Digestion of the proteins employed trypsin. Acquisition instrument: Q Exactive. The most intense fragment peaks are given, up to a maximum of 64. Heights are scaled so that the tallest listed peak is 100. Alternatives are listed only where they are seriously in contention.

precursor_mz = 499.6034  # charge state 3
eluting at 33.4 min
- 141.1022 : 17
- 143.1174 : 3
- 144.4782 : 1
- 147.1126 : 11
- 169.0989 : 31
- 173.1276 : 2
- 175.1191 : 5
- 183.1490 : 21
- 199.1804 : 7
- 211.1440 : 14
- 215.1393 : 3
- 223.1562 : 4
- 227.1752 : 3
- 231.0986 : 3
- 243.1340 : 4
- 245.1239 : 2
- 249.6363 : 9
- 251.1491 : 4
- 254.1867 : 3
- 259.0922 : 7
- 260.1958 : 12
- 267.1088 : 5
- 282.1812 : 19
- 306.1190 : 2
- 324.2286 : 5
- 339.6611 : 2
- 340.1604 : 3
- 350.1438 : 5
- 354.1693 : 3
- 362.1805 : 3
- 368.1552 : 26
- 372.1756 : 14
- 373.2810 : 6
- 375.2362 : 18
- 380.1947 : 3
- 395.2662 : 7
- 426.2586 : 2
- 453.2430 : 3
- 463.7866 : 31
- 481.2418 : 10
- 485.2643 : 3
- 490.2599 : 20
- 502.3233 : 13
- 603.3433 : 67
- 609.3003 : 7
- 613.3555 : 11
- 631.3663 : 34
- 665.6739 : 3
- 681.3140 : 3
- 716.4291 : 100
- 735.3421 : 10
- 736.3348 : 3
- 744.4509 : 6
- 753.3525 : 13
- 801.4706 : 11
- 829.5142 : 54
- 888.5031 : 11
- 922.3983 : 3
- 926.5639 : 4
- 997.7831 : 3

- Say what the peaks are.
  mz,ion
147.11,y1
231.10,b2
260.20,y2
339.66,b6-H2O^2
340.16,a3
350.14,b3-H2O
362.18,int(EHI-H2O)
368.16,b3
372.18,int(LEE)
373.28,y3
380.19,int(EHI)
453.24,a4
481.24,b4
485.26,int(LEEL)
502.32,y4
609.30,b5
613.36,y5-H2O
631.37,y5
735.34,b7-H2O
744.45,y6
753.35,b7
801.47,y7
888.50,y8

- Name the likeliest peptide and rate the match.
  TEHIQSGLEELIK [0.99]

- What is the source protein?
  Calcium-binding EF hand family protein (AN1_LOCUS2300, A0A654ECX6), residues 746 to 758; it is shared, with other genes numbering 4.

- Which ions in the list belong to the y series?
  y1, y2, y3, y4, y5, y6, y7 and y8.

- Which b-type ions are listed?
  b2, b3, b4, b5 and b7.